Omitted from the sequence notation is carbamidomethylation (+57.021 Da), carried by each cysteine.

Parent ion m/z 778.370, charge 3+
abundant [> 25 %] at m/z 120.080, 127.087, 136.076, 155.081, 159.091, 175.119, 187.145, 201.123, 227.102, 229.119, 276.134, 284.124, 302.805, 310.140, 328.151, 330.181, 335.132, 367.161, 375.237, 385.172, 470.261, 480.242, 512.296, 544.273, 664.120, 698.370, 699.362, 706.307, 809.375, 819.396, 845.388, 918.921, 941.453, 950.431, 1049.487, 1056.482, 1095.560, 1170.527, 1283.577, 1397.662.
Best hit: GPETLFAGYNLNDNEWHTVR
Match confidence: firm, 99%
Runners-up: -
Molecular formula: C104H149N29O33 | Calculated mass: 2332.0873 Da | Backbone bonds with an ion: 12 of 19 | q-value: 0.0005 | Precursor neutral mass: 2332.088 Da
Ions assigned:
- 175.119: y1 +R
- 375.237: y3 +TV
- 512.296: y4 +H
- 698.370: y5 +W
- 941.453: y7 +NE
- 1056.482: y8 +D
- 1170.527: y9 +N
- 1397.662: y11 +NL
- 809.375: y13^2 +GY
- 155.081: b2 +GP
- 284.124: b3 +E
- 385.172: b4 +T
- 367.161: b4-H2O
- 480.242: b5-H2O
- 127.087: a2
- 201.123: int. TV
- 227.102: int. PE
- 276.134: int. FAG
- 310.140: int. PET-H2O
- 328.151: int. PET
- 335.132: int. GYN
- 120.080: F immonium
- 136.076: Y immonium
- 159.091: W immonium

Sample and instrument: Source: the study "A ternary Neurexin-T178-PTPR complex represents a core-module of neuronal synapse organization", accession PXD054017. Organisms in this study: Mus musculus and Rattus norvegicus. Conditions of this sample: genotype: T178B knockdown (shRNA); treatment: affinity purification with anti-PTPRS; method: Q Exactive HF-X, HCD top25. Digested with trypsin.